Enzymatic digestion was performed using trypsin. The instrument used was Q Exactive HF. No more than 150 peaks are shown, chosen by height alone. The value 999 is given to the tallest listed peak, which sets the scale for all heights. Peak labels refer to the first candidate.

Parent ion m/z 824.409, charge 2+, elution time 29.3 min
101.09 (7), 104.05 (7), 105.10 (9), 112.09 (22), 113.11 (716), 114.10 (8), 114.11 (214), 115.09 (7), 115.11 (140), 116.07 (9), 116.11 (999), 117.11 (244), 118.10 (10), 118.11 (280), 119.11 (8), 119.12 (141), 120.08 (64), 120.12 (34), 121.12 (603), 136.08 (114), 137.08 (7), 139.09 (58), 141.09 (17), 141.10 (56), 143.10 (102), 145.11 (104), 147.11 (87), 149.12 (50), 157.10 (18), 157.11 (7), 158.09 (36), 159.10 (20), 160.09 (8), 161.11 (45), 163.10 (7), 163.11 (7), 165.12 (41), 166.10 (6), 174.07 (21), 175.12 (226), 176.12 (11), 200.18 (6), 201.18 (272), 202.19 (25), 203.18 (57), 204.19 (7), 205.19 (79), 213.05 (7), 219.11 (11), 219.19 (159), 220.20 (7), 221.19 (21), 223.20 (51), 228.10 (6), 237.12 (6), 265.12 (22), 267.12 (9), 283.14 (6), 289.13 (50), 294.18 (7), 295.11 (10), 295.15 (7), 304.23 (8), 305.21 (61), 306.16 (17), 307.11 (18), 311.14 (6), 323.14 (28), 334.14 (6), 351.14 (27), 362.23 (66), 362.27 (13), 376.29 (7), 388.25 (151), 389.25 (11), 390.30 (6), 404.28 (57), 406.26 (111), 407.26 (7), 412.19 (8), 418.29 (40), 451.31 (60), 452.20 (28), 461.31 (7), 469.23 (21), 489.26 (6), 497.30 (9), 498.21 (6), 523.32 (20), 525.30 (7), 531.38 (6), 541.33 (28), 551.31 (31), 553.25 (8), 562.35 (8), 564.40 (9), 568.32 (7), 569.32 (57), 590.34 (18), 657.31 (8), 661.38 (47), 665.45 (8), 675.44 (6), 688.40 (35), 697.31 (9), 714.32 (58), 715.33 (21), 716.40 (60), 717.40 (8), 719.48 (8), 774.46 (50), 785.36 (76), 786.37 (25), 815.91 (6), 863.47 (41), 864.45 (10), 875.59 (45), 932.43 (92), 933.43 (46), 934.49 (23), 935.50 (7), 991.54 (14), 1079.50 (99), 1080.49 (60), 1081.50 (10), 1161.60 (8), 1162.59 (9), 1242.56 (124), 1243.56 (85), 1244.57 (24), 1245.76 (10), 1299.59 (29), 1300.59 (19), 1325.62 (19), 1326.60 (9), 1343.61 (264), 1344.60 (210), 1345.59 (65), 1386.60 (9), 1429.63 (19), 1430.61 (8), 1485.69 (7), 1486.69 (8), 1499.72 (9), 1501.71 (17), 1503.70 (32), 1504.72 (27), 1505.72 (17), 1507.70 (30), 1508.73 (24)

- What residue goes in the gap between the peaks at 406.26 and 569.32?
  With a residue mass of 163.06, tyrosine (Y) matches the gap of 163.06.

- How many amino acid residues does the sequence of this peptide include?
  Residues: 11.

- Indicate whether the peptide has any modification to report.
  Yes. Modification entry: an iTRAQ 8-plex tag on the N-terminus.

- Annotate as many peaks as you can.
  175.12: y1 +R; 306.16: y2 +M; 469.23: y3 +Y; 657.31: y5 +ST; 714.32: y6 +G; 785.36: y7 +A; 932.43: y8 +F; 1079.50: y9 +F; 1242.56: y10 +Y; 406.26: b1 +(itraq8)-T; 569.32: b2 +Y; 716.40: b3 +F; 863.47: b4 +F; 934.49: b5 +A; 157.11: y1-H2O; 158.09: y1-NH3; 289.13: y2-NH3; 452.20: y3-NH3; 553.25: y4-NH3; 697.31: y6-NH3; 551.31: b2-H2O; 1161.60: b8-H2O; 541.33: a2; 688.40: a3; 815.91: parent-NH3++; 104.05: Imm-M; 112.09: Imm-R-NH3; 136.08: Imm-Y; 113.11: reporter ion; 114.10: reporter ion; 114.11: reporter ion; 115.11: reporter ion; 116.11: reporter ion; 117.11: reporter ion; 118.10: reporter ion; 118.11: reporter ion; 119.11: reporter ion; 119.12: reporter ion; 120.12: reporter ion; 121.12: reporter ion; 137.08: Imm-Y 13C; 176.12: y1 13C; 407.26: b1 13C; 715.33: y6 13C; 717.40: b3 13C; 786.37: y7 13C; 933.43: y8 13C; 935.50: b5 13C; 1080.49: y9 13C; 1081.50: y9 13C2; 1243.56: y10 13C

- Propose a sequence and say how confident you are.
  (itraq8)-TYFFAGSTYMR [near certain]